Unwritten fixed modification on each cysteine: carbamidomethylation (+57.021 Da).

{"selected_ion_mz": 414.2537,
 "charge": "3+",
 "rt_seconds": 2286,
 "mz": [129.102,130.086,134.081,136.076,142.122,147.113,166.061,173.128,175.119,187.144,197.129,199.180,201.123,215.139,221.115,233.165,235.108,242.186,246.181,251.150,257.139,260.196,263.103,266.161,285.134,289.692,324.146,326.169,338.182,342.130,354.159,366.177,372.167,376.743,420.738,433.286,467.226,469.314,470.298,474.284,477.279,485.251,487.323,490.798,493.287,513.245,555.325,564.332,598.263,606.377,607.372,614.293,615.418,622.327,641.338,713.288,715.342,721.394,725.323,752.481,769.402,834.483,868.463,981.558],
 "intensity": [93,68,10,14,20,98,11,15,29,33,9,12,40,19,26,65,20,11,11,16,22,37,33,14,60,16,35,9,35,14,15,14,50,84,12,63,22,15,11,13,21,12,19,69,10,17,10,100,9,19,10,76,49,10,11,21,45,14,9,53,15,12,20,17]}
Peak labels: 147.113 (y1); 260.196 (y2); 487.323 (y4); 615.418 (y5); 752.481 (y6); 376.743 (y6²⁺); 433.286 (y7²⁺); 490.798 (y8²⁺); 564.332 (y9²⁺); 981.558 (b8); 129.102 (y1-H2O); 130.086 (y1-NH3); 242.186 (y2-H2O); 469.314 (y4-H2O); 470.298 (y4-NH3); 555.325 (y9-H2O²⁺); 233.165 (a2); 235.108 (int. FD-CO); 251.150 (int. IH); 263.103 (int. FD); 266.161 (int. HK); 366.177 (int. DIH); 493.287 (int. HKQV); 513.245 (int. FDIH)
Rank 1: LFDIHKQVLK
Est. probability: 99%
Modified residues: none | Formula: C59H97N15O14 | Calculated monoisotopic mass: 1239.7339 Da | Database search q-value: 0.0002 | From protein: Glutathione synthetase (GSS, P48637)

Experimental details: The sample was taken from Homo sapiens. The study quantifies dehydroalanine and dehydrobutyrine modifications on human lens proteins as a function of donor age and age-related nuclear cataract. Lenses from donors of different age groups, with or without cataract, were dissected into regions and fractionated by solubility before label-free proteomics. Sample conditions: material: lens fiber cells; extract: urea-insoluble fraction; lens region: cortex. The digest was prepared with trypsin. Recorded with HCD fragmentation (instrument: Q Exactive).